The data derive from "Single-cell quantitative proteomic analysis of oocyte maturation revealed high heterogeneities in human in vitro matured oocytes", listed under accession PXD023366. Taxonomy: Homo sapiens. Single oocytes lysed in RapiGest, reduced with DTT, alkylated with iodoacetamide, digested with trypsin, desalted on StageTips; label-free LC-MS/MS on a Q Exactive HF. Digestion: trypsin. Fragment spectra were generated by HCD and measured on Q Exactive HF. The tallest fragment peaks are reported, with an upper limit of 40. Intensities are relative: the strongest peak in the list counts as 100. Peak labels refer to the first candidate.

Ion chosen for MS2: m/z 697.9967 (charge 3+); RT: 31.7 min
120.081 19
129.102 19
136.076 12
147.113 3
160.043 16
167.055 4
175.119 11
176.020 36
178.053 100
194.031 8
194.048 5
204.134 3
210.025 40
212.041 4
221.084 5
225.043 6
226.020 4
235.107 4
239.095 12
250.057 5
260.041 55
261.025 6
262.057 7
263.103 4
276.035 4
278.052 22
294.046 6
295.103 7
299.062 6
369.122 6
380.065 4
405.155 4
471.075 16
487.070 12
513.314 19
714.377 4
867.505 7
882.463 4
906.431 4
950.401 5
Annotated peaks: imm(F) at 120.081 | imm(Y) at 136.076 | y1 at 175.119 | y5 at 513.314 | y8 at 906.431
Best match: KFFDANYDGKDYDPVAAR (prob. 60%)
Precursor neutral mass: 2090.968 Da